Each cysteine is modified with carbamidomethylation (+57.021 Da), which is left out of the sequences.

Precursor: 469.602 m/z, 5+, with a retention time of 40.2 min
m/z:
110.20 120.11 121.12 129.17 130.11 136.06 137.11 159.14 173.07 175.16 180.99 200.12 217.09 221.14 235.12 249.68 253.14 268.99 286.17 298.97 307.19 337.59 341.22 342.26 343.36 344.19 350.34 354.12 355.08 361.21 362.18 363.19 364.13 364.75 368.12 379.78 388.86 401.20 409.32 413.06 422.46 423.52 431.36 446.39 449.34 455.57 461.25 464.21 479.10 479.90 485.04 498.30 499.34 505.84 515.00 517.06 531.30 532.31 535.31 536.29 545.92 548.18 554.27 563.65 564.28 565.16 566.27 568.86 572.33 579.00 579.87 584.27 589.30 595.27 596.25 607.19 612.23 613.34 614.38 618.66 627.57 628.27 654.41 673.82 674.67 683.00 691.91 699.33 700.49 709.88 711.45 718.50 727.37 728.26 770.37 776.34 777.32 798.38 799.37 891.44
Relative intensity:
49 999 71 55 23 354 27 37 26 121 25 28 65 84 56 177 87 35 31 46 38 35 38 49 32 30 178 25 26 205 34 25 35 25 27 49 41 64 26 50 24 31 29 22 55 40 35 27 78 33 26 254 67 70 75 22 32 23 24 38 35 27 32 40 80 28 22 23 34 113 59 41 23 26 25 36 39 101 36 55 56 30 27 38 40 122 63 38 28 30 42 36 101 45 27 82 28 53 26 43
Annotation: 120.11: Imm-F, 136.06: Imm-Y, 498.30: y3, 361.21: y2, 249.68: y3++, 175.16: y1, 613.34: y4, 776.34: y5, 499.34: y3 13C, 235.12: a2, 110.20: Imm-H, 891.44: y6, 159.14: Imm-W, 614.38: y4 13C, 364.13: a3, 362.18: y2 13C, 777.32: y5 13C, 548.18: b4
Hits:
1) FDERYYAQQDHDYN[+0.9840]HWR: 98%
Molecular formula: C105H134N30O33 | Monoisotopic mass: 2342.9730 Da | Explained intensity: 43% | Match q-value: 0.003 | Protein: DUF2171 domain-containing protein (N4G62_07690, A0ABU5LPN5) | Residues the ladder does not order: F1-R4, Y5-H11

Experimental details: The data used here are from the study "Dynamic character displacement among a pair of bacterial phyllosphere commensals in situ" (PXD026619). Organisms in this study: Rhizobium sp. Leaf68 and Sphingomonas sp. Leaf257. The peptides result from digestion with trypsin. Precursors were fragmented using HCD; instrument: Orbitrap Fusion. Expect fragment mass errors of up to 0.5 m/z.